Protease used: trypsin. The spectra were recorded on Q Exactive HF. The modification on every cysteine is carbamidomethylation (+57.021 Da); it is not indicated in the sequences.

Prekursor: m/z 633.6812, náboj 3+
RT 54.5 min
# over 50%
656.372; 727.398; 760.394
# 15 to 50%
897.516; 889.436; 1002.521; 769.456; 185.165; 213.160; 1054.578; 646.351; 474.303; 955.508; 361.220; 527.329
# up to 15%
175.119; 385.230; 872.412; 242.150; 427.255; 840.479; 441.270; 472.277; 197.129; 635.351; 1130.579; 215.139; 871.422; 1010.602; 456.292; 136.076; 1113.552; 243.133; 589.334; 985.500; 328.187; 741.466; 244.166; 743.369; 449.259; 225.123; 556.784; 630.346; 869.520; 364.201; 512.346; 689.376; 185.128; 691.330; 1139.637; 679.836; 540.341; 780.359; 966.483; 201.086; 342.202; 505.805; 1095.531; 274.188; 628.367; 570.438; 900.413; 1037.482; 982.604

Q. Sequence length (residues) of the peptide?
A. Residues: 17.

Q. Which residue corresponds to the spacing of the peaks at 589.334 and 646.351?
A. Measured gap 57.017 versus residue mass 57.021: a match to glycine (G).

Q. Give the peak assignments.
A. 175.119: y1, 274.188: y2, 361.220: y3, 474.303: y4, 589.334: y5, 646.351: y6, 760.394: y7, 889.436: y8, 1002.521: y9, 1130.579: y10, 456.292: b4, 527.329: b5, 656.372: b6, 769.456: b7, 385.230: b7^2+, 897.516: b8, 449.259: b8^2+, 1010.602: b9, 505.805: b9^2+, 1139.637: b10, 743.369: y7-17, 871.422: y8-18, 872.412: y8-17, 985.500: y9-17, 1113.552: y10-17, 556.784: y10-18^2+, 741.466: a7, 869.520: a8, 982.604: a9, 201.086: int(AE), 215.139: int(EI-28), 225.123: int(EI-18), 242.150: int(IQ), 243.133: int(EI)

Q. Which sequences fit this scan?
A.
#1 RLSVAEIQLENGDISVR (prob. 99%)

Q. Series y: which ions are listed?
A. y1, y2, y3, y4, y5, y6, y7, y8, y9 and y10.

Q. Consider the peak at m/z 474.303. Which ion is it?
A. The identity of the m/z 474.303 peak is y4: the last 4 residues (ISVR), charge 1+.

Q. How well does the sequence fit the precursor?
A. The computed m/z is 633.6813; the error is therefore -0.2 ppm.